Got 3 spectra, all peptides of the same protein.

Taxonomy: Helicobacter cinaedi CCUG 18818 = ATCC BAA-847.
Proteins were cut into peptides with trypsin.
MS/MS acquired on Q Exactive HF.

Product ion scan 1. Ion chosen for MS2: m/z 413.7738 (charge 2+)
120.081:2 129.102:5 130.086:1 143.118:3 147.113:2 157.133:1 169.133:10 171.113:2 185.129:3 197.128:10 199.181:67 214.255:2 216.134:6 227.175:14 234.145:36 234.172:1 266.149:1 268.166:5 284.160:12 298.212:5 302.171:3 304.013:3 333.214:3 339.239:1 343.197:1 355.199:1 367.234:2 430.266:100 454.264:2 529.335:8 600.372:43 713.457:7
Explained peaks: 147.113 y1 +K, 234.145 y2 +S, 333.214 y3 +V, 430.266 y4 +P, 529.335 y5 +V, 600.372 y6 +A, 713.457 y7 +I, 227.175 b2 +LI, 298.212 b3 +A, 129.102 y1-H2O, 130.086 y1-NH3, 216.134 y2-H2O, 199.181 a2, 143.118 internal AV-CO, 157.133 internal IA-CO, 169.133 internal VP-CO, 171.113 internal AV, 185.129 internal IA, 197.128 internal VP, 266.149 internal PVS-H2O, 268.166 internal AVP, 284.160 internal PVS, 367.234 internal AVPV
Best hit: LIAVPVSK (confidence 99%)

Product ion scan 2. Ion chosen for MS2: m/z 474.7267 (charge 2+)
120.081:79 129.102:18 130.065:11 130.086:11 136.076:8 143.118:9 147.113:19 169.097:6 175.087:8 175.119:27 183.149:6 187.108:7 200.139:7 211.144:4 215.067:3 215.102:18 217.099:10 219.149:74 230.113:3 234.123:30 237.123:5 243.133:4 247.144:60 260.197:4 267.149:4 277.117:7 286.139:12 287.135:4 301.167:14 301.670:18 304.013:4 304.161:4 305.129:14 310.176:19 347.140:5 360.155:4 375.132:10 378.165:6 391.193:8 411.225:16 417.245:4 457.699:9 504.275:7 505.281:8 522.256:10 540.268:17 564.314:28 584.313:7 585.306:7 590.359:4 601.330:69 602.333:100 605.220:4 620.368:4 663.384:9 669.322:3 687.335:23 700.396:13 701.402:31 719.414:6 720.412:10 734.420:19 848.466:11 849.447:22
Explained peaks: 147.113 y1 +K, 310.176 y2 +Y, 411.225 y3 +T, 540.268 y4 +E, 687.335 y5 +F, 129.102 y1-H2O, 130.086 y1-NH3, 522.256 y4-H2O, 669.322 y5-H2O, 234.123 a2, 360.155 internal FET-H2O, 378.165 internal FET, 120.081 F immonium, 136.076 Y immonium
Best hit: NFFETYK (confidence 99%)

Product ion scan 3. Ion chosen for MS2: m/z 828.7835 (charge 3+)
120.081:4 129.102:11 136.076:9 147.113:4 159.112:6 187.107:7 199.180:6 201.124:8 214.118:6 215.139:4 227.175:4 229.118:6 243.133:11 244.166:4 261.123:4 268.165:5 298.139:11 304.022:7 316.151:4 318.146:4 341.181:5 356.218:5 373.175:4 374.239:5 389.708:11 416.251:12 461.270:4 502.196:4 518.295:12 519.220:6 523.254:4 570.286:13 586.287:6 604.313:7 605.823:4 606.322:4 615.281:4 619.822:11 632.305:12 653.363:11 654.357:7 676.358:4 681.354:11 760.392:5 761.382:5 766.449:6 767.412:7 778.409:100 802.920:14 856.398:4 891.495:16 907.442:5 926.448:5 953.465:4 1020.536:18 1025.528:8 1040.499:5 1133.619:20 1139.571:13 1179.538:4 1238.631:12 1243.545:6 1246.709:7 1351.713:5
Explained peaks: 147.113 y1 +K, 374.239 y3 +NI, 461.270 y4 +S, 518.295 y5 +G, 681.354 y6 +Y, 341.181 y6++, 778.409 y7 +P, 389.708 y7++, 891.495 y8 +I, 1020.536 y9 +E, 1133.619 y10 +I, 1246.709 y11 +I, 187.107 b2 +VS, 586.287 b6, 926.448 b9 +PDK, 1025.528 b10 +V, 1139.571 b11 +N, 570.286 b11++, 1238.631 b12 +V, 619.822 b12++, 1351.713 b13 +I, 676.358 b13++, 129.102 y1-H2O, 760.392 y7-H2O, 761.382 y7-NH3, 268.165 b3-H2O, 159.112 a2, 199.180 internal II-CO, 214.118 internal VN, 215.139 internal IE-CO, 227.175 internal II, 243.133 internal IE, 261.123 internal PY, 318.146 internal PYG, 356.218 internal IIE, 519.220 internal PYGSN, 632.305 internal PYGSNI, 653.363 internal PDKVNV, 136.076 Y immonium
Best hit: VSVGENPDKVNVIIEIPYGSNIK (confidence 99%)

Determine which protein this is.
Inorganic pyrophosphatase (ppa, A0ABN0BBK3).

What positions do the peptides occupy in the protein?
VSVGENPDKVNVIIEIPYGSNIK (6-28), LIAVPVSK (104-111), NFFETYK (135-141).

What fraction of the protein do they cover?
Of 173 residues, they cover 38 (22%).